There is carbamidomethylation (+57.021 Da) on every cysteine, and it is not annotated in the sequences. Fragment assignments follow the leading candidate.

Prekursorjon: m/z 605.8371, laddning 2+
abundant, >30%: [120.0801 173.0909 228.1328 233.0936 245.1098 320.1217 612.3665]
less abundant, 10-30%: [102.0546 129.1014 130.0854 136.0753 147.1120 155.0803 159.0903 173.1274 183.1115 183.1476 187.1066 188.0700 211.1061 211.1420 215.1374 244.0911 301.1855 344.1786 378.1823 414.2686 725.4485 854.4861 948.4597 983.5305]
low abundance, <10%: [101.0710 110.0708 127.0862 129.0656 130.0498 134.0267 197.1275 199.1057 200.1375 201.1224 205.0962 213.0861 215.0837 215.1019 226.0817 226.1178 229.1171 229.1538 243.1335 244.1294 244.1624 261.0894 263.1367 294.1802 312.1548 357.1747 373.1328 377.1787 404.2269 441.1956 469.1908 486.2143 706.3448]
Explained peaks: none made
ID: unassigned
Observed mass: 1209.660 Da

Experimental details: In terms of species, the sample is from Saccharomycopsis capsularis. Conditions of this sample: strain: NRRL Y-17639; genotype: wild type; material: cells; medium: YPD agar; time: vegetative growth, 3 days. The proteins had been digested by trypsin. Tandem mass spectra were obtained on Q Exactive. Where isotope peaks gave a fragment's charge, it was converted to its singly charged m/z.